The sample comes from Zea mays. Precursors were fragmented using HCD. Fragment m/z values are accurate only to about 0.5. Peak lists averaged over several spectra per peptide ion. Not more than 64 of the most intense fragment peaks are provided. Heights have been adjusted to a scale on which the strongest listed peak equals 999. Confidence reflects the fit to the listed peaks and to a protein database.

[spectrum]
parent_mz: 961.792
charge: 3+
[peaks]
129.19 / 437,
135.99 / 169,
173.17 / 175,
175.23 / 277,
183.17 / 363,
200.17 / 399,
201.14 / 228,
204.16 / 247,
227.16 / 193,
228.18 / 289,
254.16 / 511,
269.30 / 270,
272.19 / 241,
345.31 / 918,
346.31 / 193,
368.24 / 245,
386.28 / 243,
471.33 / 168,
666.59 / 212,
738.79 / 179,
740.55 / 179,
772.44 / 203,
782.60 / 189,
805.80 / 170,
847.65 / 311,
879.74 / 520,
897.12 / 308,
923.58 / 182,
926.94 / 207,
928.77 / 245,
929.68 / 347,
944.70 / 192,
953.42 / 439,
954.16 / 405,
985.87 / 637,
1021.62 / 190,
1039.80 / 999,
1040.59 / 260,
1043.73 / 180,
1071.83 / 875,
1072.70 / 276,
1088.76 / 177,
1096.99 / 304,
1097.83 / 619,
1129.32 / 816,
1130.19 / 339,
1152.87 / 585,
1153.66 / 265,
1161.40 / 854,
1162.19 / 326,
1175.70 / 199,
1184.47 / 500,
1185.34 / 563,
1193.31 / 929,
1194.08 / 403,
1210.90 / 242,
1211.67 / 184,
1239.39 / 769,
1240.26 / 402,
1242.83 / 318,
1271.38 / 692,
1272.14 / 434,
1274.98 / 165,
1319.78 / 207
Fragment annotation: 1193.31 y21++, 345.31 y3, 1071.83 y19++, 1129.32 y20++, 1271.38 y23++, 985.87 y17++, 879.74 y15++, 254.16 b3-H2O, 1242.83 y22++, 175.23 y1, 928.77 y16++ or y8, 272.19 b3, 772.44 y7, 740.55 y13++, 173.17 a2 or y3++, 805.80 y14++, 471.33 a6
Assignment: LSAAGVQDGDLVM(ox)MFSTSERPSQDGLR (moderate) / LSAAGVQDGDLVMM(ox)FSTSERPSQDGLR (very weak)